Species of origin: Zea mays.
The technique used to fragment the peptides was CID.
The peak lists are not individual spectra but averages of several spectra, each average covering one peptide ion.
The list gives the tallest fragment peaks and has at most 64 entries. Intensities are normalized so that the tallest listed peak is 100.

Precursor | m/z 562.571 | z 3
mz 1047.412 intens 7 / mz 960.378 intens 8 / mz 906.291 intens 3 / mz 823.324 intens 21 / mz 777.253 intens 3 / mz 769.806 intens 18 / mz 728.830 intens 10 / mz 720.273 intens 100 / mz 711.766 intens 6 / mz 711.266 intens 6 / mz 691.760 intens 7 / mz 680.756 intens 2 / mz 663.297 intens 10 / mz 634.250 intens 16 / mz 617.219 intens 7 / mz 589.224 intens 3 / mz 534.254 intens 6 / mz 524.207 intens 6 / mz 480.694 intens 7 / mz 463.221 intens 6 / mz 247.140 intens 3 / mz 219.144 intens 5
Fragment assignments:
463.221 y(5)+
534.254 y(6)+ +A
663.297 y(7)+ +E
823.324 y(8)+ +C(cam)
960.378 y(9)+ +H
480.694 y(9)++
1047.412 y(10)+ +S
524.207 y(10)++
634.250 y(12)++ +GY
691.760 y(13)++ +D
720.273 y(14)++ +G
769.806 y(15)++ +V
247.140 b(2)+ +FV
711.266 y(14)-H2O++
711.766 y(14)-NH3++
219.144 a(2)+
Matches:
1) FVGDGYSHC(cam)EASGSGR | 0.99
Modifications: carbamidomethylation on C9
Formula: C69H100N22O26S
Monoisotopic mass: 1684.6900 Da
Explained intensity: 89%
Order taken from the database: G5-Y6, S12-R16